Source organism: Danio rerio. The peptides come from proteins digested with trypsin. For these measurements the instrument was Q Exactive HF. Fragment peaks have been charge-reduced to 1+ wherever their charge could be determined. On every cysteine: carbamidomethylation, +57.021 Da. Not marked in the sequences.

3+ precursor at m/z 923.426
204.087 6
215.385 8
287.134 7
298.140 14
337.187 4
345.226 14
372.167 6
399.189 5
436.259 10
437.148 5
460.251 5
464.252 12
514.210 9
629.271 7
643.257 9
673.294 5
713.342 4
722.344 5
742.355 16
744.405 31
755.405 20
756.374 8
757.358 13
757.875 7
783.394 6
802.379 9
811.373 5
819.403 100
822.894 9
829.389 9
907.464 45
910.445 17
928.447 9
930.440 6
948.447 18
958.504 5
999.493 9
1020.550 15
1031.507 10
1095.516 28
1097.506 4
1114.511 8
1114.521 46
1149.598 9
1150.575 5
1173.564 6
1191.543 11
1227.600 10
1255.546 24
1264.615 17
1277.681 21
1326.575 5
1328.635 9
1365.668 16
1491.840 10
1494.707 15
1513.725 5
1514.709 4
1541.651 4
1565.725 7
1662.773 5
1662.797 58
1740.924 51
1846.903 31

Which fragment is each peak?
722.34 (y6) | 819.40 (y7 +P) | 948.45 (y8 +E) | 1095.52 (y9 +F) | 1255.55 (y10 +C) | 1326.58 (y11 +A) | 1541.65 (y13 +TN) | 372.17 (b3 +AYH) | 629.27 (b5 +EQ) | 742.36 (b6 +L) | 829.39 (b7 +S) | 928.45 (b8 +V) | 999.49 (b9 +A) | 1114.52 (b10 +D) | 1227.60 (b11 +I) | 1328.64 (b12 +T) | 1513.73 (b14 +NA) | 757.36 (b14++) | 755.41 (y7-CH4SO) | 802.38 (y7-NH3) | 930.44 (y8-H2O) | 1191.54 (y10-CH4SO) | 811.37 (b7-H2O) | 910.45 (b8-H2O) | 1097.51 (b10-NH3) | 713.34 (b13-NH3++) | 287.13 (int TNA) | 437.15 (int CFE) | 673.29 (int PSNQM[Oxidation]V)

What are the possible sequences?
{"AYHEQLSVADITNACFEPSNQM[Oxidation]VK": 0.99}